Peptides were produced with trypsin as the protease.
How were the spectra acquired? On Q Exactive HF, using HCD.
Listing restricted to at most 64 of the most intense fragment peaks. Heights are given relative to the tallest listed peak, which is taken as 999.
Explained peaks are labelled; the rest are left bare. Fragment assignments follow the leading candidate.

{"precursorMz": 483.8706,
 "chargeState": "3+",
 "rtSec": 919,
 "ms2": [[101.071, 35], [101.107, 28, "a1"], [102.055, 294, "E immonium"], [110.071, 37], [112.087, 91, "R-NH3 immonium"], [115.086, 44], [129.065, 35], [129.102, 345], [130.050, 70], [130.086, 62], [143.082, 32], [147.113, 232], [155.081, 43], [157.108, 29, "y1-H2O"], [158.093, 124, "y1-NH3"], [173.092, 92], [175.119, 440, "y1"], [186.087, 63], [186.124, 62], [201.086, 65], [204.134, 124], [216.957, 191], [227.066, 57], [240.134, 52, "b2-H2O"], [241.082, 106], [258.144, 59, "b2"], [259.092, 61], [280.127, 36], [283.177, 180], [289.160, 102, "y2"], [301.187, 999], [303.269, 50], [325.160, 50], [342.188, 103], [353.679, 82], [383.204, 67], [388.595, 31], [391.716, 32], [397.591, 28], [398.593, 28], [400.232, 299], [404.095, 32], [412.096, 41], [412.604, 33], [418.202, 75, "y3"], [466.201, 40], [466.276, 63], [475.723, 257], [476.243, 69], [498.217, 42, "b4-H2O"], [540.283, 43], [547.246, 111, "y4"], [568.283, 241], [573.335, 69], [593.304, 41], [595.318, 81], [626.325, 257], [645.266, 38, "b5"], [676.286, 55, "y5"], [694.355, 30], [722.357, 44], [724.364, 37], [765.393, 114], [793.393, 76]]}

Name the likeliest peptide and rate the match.
KEEEEEEEENR
Conf.: 0.99

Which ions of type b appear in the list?
b2 and b5.